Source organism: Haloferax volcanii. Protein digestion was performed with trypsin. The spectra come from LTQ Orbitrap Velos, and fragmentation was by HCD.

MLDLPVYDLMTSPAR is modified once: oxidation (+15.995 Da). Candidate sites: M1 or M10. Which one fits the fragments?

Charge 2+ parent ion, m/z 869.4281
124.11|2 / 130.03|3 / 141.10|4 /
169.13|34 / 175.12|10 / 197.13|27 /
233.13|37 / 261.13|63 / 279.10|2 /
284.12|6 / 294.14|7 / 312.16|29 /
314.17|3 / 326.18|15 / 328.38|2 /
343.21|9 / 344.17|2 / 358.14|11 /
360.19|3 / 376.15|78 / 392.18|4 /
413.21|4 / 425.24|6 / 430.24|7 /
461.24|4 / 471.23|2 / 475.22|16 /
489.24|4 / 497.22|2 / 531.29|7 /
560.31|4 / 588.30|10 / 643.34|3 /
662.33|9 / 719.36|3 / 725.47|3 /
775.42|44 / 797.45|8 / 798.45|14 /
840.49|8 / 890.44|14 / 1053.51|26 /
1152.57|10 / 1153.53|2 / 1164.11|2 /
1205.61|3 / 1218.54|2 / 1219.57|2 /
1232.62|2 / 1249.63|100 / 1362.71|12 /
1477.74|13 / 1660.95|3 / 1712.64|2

b2 at 261.13, b3 at 376.15 and y11 at 1249.63 can be explained by M1 but not by M10. The peptide is M(+15.99)LDLPVYDLMTSPAR, with the modification on M1.

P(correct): 99%
Annotated peaks: 175.12: y1 | 197.13: b2-CH4SO | 233.13: a2 | 261.13: b2 | 312.16: b3-CH4SO | 326.18: y3-NH3 | 343.21: y3 | 358.14: b3-H2O | 360.19: internal-PVY | 376.15: b3 | 413.21: y4-NH3 | 425.24: b4-CH4SO | 430.24: y4 | 461.24: a4 | 471.23: b4-H2O | 475.22: internal-PVYD | 489.24: b4 | 531.29: y5 | 588.30: internal-PVYDL | 662.33: y6 | 775.42: y7 | 890.44: y8 | 1053.51: y9 | 1152.57: y10 | 1249.63: y11 | 1362.71: y12 | 1477.74: y13